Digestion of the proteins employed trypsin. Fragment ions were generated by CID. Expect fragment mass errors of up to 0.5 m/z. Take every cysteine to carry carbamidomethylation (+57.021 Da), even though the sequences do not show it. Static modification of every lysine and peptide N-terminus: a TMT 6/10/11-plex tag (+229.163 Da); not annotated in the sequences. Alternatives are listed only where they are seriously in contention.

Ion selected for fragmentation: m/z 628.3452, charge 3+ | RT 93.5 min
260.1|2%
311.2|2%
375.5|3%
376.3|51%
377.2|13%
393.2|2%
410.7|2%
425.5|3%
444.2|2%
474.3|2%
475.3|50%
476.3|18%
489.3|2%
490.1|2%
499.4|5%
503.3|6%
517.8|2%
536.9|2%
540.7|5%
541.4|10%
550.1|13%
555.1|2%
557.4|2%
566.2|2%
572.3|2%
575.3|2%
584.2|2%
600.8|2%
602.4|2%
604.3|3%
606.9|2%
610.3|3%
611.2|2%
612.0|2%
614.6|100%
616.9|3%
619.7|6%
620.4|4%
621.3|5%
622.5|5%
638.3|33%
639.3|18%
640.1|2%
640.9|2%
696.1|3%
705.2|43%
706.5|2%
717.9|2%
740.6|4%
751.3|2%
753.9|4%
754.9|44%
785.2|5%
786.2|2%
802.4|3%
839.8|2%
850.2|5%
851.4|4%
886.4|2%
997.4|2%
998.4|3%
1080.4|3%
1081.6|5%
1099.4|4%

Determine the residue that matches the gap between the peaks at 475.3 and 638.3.
gap=163.0; residue=tyrosine (Y); residue mass=163.1

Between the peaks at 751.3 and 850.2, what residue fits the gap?
The gap is 98.9, which matches valine (V), residue mass 99.1.

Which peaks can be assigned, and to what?
376.3 -> y1; 393.2 -> y4(2+); 475.3 -> y2; 476.3 -> y2 M+1; 499.4 -> b6(2+); 550.1 -> b7(2+); 620.4 -> y3-H2O; 638.3 -> y3; 639.3 -> y3 M+1; 705.2 -> b9(2+); 751.3 -> b4; 753.9 -> y10(2+); 754.9 -> b10(2+); 850.2 -> b5; 886.4 -> y5

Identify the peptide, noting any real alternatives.
#1 FMQDVFTFYVK, probability 0.99

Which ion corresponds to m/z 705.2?
m/z 705.2 = b9(2+); the first 9 residues (FMQDVFTFY), charge 2+.